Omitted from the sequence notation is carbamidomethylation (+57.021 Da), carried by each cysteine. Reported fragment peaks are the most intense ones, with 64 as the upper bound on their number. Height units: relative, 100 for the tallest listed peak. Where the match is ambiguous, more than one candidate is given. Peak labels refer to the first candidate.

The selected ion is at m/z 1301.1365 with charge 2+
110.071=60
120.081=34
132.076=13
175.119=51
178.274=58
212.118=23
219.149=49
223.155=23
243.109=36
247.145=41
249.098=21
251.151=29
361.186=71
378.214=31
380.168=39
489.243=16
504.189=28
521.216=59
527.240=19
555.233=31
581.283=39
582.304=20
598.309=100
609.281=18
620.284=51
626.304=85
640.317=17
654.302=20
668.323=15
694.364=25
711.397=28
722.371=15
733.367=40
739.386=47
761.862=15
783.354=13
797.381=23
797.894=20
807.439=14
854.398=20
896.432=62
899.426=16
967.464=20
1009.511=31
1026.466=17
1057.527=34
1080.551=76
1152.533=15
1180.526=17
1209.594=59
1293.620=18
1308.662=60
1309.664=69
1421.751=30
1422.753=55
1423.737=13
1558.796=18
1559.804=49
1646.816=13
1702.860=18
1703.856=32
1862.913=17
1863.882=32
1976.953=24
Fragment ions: 175.119 y1 +R; 521.216 y4 +CGE; 620.284 y5 +V; 733.367 y6 +L; 896.432 y7 +Y; 1009.511 y8 +L; 1080.551 y9 +A; 1209.594 y10 +E; 1308.662 y11 +V; 1421.751 y12 +L; 1558.796 y13 +H; 1702.860 y15 +GS; 1862.913 y16 +C; 247.145 b2 +FV; 361.186 b3 +N; 489.243 b4 +Q; 626.304 b5 +H; 739.386 b6 +L; 899.426 b7 +C; 1180.526 b10 +GSH; 1293.620 b11 +L; 504.189 y4-NH3; 609.281 b5-NH3; 722.371 b6-NH3; 219.149 a2; 598.309 a5; 711.397 a6; 1152.533 a10; 223.155 internal-HL-CO; 243.109 internal-NQ; 251.151 internal-HL; 380.168 internal-NQH; 110.071 H immonium; 120.081 F immonium; 1309.664 y11 isotope; 1703.856 y15 isotope
Potential peptides:
1. FVNQHLCGSHLVEALYLVCGER | 99%
Elemental formula: C114H177N33O33S2 | Calculated mass: 2600.2628 Da | Precursor mass error: -1.7 ppm | Backbone bonds with an ion: 17 of 21 | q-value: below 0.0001 | Order not shown by the fragments: F1-V2, G8-S9, C19-E21

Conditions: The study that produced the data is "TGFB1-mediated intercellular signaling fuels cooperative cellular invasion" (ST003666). The sample material stems from Homo sapiens. Enzyme used for proteolysis: trypsin. MS2 spectra: HCD, acquired on Thermo Orbitrap Fusion Lumos Tribrid.